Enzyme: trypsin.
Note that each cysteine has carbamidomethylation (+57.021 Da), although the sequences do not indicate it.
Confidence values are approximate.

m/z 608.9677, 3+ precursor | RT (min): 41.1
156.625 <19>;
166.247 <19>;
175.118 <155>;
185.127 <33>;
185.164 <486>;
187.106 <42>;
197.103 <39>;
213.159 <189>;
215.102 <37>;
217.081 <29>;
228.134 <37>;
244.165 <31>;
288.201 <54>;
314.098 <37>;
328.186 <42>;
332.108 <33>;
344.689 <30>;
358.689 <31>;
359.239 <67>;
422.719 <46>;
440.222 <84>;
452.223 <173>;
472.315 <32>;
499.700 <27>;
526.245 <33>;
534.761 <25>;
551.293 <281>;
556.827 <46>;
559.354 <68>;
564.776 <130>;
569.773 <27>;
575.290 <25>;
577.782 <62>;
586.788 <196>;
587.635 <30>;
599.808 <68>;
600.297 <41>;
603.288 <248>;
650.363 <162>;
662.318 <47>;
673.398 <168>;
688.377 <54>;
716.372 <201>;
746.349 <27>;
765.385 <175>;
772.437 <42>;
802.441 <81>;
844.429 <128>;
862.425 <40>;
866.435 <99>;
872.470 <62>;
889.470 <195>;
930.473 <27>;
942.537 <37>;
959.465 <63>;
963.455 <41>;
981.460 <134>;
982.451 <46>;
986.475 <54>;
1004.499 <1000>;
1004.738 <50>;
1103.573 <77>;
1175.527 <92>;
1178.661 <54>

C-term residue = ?
R (arginine).

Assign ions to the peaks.
175.118 is y1 +R, 452.223 is y3 +YN, 551.293 is y4 +V, 650.363 is y5 +V, 765.385 is y6 +D, 866.435 is y7 +T, 981.460 is y8 +D, 440.222 is b4, 603.288 is b5 +Y, 716.372 is b6 +L, 358.689 is b6++, 844.429 is b7 +Q, 422.719 is b7++, 959.465 is b8 +D, 1175.527 is b10 +TD, 963.455 is y8-H2O, 197.103 is b2-NH3, 575.290 is a5, 688.377 is a6, 314.098 is internal DTD-H2O, 332.108 is internal DTD

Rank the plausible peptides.
GRPEYLQDTDVVYNR
Confidence: 0.99

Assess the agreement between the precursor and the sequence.
The theoretical value, m/z 608.9674, yields a relative error of +0.6 ppm.

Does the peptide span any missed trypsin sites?
Count: 0.